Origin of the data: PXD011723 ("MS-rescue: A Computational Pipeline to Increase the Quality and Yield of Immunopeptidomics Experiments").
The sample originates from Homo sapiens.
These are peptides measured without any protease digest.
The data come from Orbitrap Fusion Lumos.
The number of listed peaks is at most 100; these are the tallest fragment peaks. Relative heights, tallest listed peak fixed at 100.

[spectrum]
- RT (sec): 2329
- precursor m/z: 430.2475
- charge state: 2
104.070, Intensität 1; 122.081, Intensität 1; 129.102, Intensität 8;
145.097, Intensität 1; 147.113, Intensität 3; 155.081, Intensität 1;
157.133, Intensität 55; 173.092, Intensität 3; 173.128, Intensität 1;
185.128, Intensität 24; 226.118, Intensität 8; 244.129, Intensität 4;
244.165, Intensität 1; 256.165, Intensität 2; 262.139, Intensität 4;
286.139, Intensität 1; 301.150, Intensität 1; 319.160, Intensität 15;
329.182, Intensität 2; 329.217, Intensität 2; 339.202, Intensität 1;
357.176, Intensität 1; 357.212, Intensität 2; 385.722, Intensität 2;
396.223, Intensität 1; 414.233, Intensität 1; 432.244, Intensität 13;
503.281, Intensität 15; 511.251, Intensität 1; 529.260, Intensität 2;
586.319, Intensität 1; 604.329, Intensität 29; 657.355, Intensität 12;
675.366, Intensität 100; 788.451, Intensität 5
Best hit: ALATALGDK
How sure: firm
Modified residues: none
Monoisotopic mass: 858.4811 Da
Mass error: -0.7 ppm
Explained intensity: 95%
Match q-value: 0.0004
Protein: Lamin-B1 (LMNB1, P20700)
Position in protein: 148-156
Taxon: Homo sapiens
Precursor neutral mass: 858.480 Da
Labelled peaks:
129.10 y_1-H2O
145.10 internal AT-CO
147.11 y_1
155.08 internal AT-H2O
157.13 a_2
173.09 internal AT
185.13 b_2
244.13 y_2-H2O
256.17 b_3
262.14 y_2
286.14 internal LGD
301.15 y_3-H2O
319.16 y_3
329.18 y_7-H2O^2
329.22 a_4
339.20 b_4-H2O
357.18 internal ALGD
357.21 b_4
385.72 y_8-H2O^2
414.23 y_4-H2O
432.24 y_4
503.28 y_5
586.32 y_6-H2O
604.33 y_6
657.36 y_7-H2O
675.37 y_7
788.45 y_8